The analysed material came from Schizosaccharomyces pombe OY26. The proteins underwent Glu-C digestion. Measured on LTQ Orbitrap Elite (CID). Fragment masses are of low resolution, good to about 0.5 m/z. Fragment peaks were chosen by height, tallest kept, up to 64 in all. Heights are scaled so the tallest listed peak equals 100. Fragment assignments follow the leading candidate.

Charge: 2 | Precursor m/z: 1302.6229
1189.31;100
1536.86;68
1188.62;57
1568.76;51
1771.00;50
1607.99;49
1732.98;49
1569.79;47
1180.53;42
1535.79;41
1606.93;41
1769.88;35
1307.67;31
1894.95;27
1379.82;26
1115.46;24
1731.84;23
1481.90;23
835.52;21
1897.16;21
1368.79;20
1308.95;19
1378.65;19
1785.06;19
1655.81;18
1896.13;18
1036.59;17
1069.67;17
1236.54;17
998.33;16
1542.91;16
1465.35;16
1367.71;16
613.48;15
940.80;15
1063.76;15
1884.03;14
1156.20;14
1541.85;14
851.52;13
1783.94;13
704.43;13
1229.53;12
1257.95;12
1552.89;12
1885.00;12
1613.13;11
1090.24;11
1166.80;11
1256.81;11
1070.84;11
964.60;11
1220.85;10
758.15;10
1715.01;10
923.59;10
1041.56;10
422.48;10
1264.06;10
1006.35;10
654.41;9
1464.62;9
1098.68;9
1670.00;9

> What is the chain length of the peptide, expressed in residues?
Residue count: 23.

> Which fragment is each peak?
704.43: y6-NH3; 835.52: y7; 1036.59: b9; 1069.67: y9; 1070.84: y9 isotope; 1188.62: y21(2+); 1367.71: y12; 1481.90: y13; 1535.79: b14; 1568.76: y14; 1569.79: y14 isotope; 1606.93: b15; 1607.99: b15 isotope; 1731.84: y15; 1769.88: b16; 1884.03: b17; 1885.00: b17 isotope; 1894.95: y16; 1896.13: y16 isotope

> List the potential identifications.
IDPTSPVYYSNRAAAYNQLGQFE
Probability correct: 99%

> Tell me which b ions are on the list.
b9, b14, b15, b16 and b17.

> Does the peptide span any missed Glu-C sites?
No missed sites.

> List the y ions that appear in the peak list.
y7, y9, y12, y13, y14, y15, y16 and y21.

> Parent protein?
Small glutamine-rich tetratricopeptide repeat-containing protein 2 (sgt2, O13797), residues 112 to 134.